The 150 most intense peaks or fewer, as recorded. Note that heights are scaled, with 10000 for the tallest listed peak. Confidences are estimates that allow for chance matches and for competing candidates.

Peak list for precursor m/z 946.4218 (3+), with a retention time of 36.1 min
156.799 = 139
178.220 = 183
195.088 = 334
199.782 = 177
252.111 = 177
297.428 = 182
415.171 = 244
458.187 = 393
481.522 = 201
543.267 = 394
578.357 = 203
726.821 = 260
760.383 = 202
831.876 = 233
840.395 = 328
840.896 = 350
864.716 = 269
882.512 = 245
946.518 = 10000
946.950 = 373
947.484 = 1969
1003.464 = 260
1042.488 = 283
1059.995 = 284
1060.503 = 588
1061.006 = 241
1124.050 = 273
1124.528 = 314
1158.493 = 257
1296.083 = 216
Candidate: HGGYKPSDEHKTDLNPDNLQGGDDLD (90%)
PTMs: none; Elemental formula: C118H177N35O47; Intensity explained: 21%; Bonds covered: 9 of 25; Protein: Creatine kinase B-type (CKB, P12277); Organism: Homo sapiens; Peptide ends: one end was not made by the enzyme; Order not fixed by the main ion series: H1-G2, P6-D13, L14-N15, P16-N18, Q20-D24, L25-D26
Explained peaks: 1158.49 = y11 | 195.09 = b2 | 252.11 = b3 | 415.17 = b4 | 543.27 = b5 | 726.82 = b13^2 | 840.40 = b15^2 | 1003.46 = b18^2 | 1060.00 = b19^2 | 1296.08 = b24^2 | 831.88 = b15-17^2 | 840.90 = b15^2 iso1 | 1060.50 = b19^2 iso1 | 1061.01 = b19^2 iso2

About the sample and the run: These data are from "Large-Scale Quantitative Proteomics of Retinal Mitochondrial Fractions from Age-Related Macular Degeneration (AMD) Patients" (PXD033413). The sample is from Homo sapiens. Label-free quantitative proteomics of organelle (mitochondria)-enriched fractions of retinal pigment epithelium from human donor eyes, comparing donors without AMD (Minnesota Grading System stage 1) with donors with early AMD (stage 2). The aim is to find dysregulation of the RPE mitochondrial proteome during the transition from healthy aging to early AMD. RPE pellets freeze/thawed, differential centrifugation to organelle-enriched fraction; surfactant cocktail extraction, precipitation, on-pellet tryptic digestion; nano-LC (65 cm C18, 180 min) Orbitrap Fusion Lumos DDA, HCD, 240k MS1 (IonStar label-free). The sample: material: retinal pigment epithelium, organelle-enriched fraction; clinical group: no AMD (Minnesota Grading System stage 1). Protein digestion was performed with trypsin. Spectra from Orbitrap Fusion Lumos.